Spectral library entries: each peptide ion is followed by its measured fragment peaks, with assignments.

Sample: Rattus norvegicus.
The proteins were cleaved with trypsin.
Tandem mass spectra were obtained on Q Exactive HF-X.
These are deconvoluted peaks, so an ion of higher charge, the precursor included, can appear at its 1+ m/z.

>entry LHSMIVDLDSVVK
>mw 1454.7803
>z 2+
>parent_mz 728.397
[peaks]
251.151:100 <b(2)>
110.072:71 <immonium H>
286.140:65
147.113:53 <y(1)>
129.102:49 <y(1)-H2O>
120.081:43
136.076:42
166.061:38
1205.639:31 <y(11)>
234.124:30
130.086:27 <y(1)-NH3>
853.410:26
171.113:25
175.119:24
223.155:24 <a(2)>
143.118:23
201.124:23
229.119:21
338.184:20 <b(3)>
1052.507:19
706.341:19
246.181:16 <y(2)>
235.117:16
1054.540:15
101.072:15
981.464:14
1056.534:14
705.342:13
225.097:13
432.286:13 <y(4)>
1324.700:12 <y(12)-H2O>
874.487:12 <y(8)>
485.250:12
852.401:12
173.129:12
1118.611:12 <y(10)>
301.125:11
1139.521:11
987.561:10 <y(9)>
102.056:10
796.385:10
595.282:10
178.135:9
244.167:9
1226.563:9
451.208:9 <b(4)-H2O>
469.227:9 <b(4)>
547.296:9
197.129:9
647.317:9
332.163:8 <internal SMI>
980.459:8
204.134:8
183.114:8
273.134:8
835.385:8
320.172:7 <b(3)-H2O>
821.423:7
319.162:7
430.185:7
660.391:7 <y(6)>
343.127:7
298.141:7
196.145:7
$$$$
Confidence: 0.99

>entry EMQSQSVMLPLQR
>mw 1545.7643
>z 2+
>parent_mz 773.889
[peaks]
513.316:100 <y(4)>
943.539:78 <y(8)>
757.437:69 <y(6)>
129.102:57
101.072:45 <immonium Q>
626.401:35 <y(5)>
1158.638:32 <y(10)>
174.160:31
371.138:28 <b(3)-H2O>
703.363:24
175.119:23 <y(1)>
856.508:22 <y(7)>
496.292:20 <y(4)-NH3>
1159.611:19
167.082:17
243.080:17 <b(2)-H2O>
1071.608:16 <y(9)>
216.097:16 <internal QS>
233.091:13
185.092:12
198.087:12 <internal QS-H2O>
136.076:12
260.106:12 <internal MQ>
458.171:10 <b(4)-H2O>
1072.593:9
1054.575:9 <y(9)-NH3>
199.069:9
120.081:8
215.083:8
857.494:8
147.114:8
389.149:8 <b(3)>
261.090:8 <b(2)>
440.158:8
655.258:7
156.150:7
110.072:7
103.123:7
1160.631:7
1268.665:6 <y(11)-H2O>
326.149:6 <internal QSQ-H2O>
685.352:6
327.132:6
256.177:6
756.378:5
384.182:5
104.054:5 <immonium M>
303.180:5 <y(2)>
129.066:5
159.092:5
327.216:5
673.280:5
339.200:4
396.153:4
102.056:4 <a(1)>
188.103:4 <internal QS-CO>
344.157:4 <internal QSQ>
429.181:4
1141.617:4 <y(10)-NH3>
181.061:4
285.117:4
309.116:4
244.164:4
171.077:4
$$$$
Confidence: 0.99

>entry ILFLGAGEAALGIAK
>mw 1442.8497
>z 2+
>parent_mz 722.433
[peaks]
227.176:100 <b(2)>
120.081:74 <immonium F>
199.181:69 <a(2)>
957.539:45 <y(11)>
233.165:41 <internal LF-CO>
110.072:37
129.102:28 <y(1)-H2O>
374.245:28 <b(3)>
388.256:24 <y(4)>
261.160:24 <internal LF>
147.113:19 <y(1)>
829.480:19 <y(9)>
958.528:16
218.150:16 <y(2)>
501.346:14
1070.628:13 <y(12)>
643.416:13 <y(7)>
136.076:12
900.512:12 <y(10)>
329.222:12
130.086:11 <y(1)-NH3>
572.380:10 <y(6)>
318.182:10 <internal FLG>
627.315:10
102.056:9 <immonium E>
1217.682:9 <y(13)>
570.286:8
242.151:8 <internal LGA>
159.092:8
101.072:8
258.095:7
830.469:7
499.244:7
552.276:7
740.396:6
185.163:6
609.305:6
1071.610:6
171.113:6 <internal LG>
175.118:6
284.195:5 <internal LGI>
389.235:5
204.135:5
215.139:5
525.265:5
313.189:5 <internal AALG>
542.292:5
712.378:4
197.128:4
457.183:4
355.241:4
243.140:4
502.327:4
1218.654:4
201.123:4 <y(2)-NH3>
329.144:4 <internal AGEA>
372.176:4
331.236:4 <y(3)>
428.214:4
217.134:4
173.129:4
326.169:4
772.454:3 <y(8)>
612.330:3
$$$$
Confidence: 0.99

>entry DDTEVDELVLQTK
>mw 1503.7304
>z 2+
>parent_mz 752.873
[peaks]
101.072:100 <immonium Q>
129.102:93 <y(1)-H2O>
244.166:70
1010.580:62
945.520:59 <y(8)>
489.303:56 <y(4)>
147.113:55 <y(1)>
314.097:53 <b(3)-H2O>
147.077:43
443.141:41 <b(4)-H2O>
136.076:39
173.129:38
1123.637:37
248.161:37 <y(2)>
102.056:36 <immonium E>
175.071:35
457.234:35
231.054:34
120.081:33
897.495:32
129.067:31
201.125:31
359.194:30 <y(3)-NH3>
110.072:30
613.329:29
332.109:28 <b(3)>
231.108:27
1044.610:25
130.087:25 <y(1)-NH3>
588.383:24
198.087:22
157.061:21
213.088:21
216.098:20
185.056:20
358.164:19 <internal DEL>
174.161:19
203.067:18 <a(2)>
226.158:18
376.220:17 <y(3)>
245.079:17
331.199:17
769.419:17
461.156:16 <b(4)>
185.093:15
1045.593:15
880.454:15
203.105:15
199.072:15
701.456:14 <y(6)>
285.120:14
171.077:14
159.091:14
570.304:13
286.109:13
830.491:13 <y(7)>
993.555:12
175.119:12
183.114:11
105.067:11
199.181:10
344.144:10 <internal EVD>
135.153:10
296.090:10
$$$$
Confidence: 0.99

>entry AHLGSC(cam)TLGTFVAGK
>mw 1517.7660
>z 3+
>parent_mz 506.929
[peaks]
275.173:100 <y(3)>
120.081:99 <immonium F>
209.104:96 <b(2)>
679.377:94 <y(7)>
110.072:68 <immonium H>
129.102:58 <y(1)-H2O>
204.134:55 <y(2)>
288.136:53 <internal GTF-H2O>
322.187:51 <b(3)>
147.113:47 <y(1)>
374.238:47 <y(4)>
183.149:44
709.309:43 <b(7)-H2O>
466.242:38 <b(5)>
211.144:31
116.017:29
130.086:27 <y(1)-NH3>
535.266:27
448.233:25 <b(5)-H2O>
217.138:24
136.074:24
661.376:24 <y(7)-H2O>
175.119:23
727.324:23 <b(7)>
517.257:22
379.212:21 <b(4)>
618.292:21
521.313:20 <y(5)>
703.391:20
306.144:19 <internal GTF>
153.066:19
803.448:19
133.044:19 <immonium C(cam)>
219.149:19 <internal FV-CO>
309.653:19
483.274:18
377.205:18
636.312:18
626.274:17 <b(6)>
192.076:16
622.352:16 <y(6)>
143.118:15 <internal LG-CO>
186.123:15 <y(2)-H2O>
405.212:15 <internal GTFV>
341.160:14
260.145:14
600.283:14
458.243:14
187.145:14
704.369:13
249.124:13 <internal TF>
331.185:13 <y(7)-H2O(2+)>
492.224:13
181.108:12 <a(2)>
694.340:12
590.305:12 <y(12)-H2O(2+)>
260.197:12
171.113:12 <internal LG>
430.234:11
141.103:11
166.061:11
221.128:11 <internal TF-CO>
605.304:11
247.143:11 <internal FV>
$$$$
Confidence: 0.99

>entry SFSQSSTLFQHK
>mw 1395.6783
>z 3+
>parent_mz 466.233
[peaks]
207.113:100 <a(2)>
120.081:65 <immonium F>
110.072:29 <immonium H>
105.066:23
284.172:22 <y(2)>
187.144:21 <internal TL-CO>
216.098:20 <internal SQ>
129.102:20 <y(1)-H2O>
559.298:17 <y(4)>
162.091:15
244.166:15
147.113:14 <y(1)>
175.119:11
266.164:11 <y(2)-H2O>
947.490:11 <y(8)>
235.108:10 <b(2)>
729.388:10
215.139:10 <internal TL>
130.086:9 <y(1)-NH3>
773.424:9 <y(6)>
181.061:9
860.456:8 <y(7)>
136.075:8
101.071:8 <immonium Q>
395.204:8 <y(3)-NH3>
199.072:6
394.220:6 <y(3)-H2O>
575.292:6
144.081:6
948.478:5
173.129:5
672.394:5 <y(5)>
102.055:5
143.118:5
156.077:5
413.199:4
201.125:4
217.137:4
718.354:4
185.165:4
412.231:4 <y(3)>
171.077:3
541.274:3
249.101:3
817.436:3
358.699:3
303.132:3 <internal SQS>
490.278:3
229.119:3
171.113:3
197.130:3 <internal TL-H2O>
258.108:3
400.227:3
129.067:3
158.093:3
686.401:3
169.097:3
204.136:2
619.299:2
115.088:2
267.108:2
268.095:2
371.190:2
929.473:2 <y(8)-H2O>
$$$$
Confidence: 0.99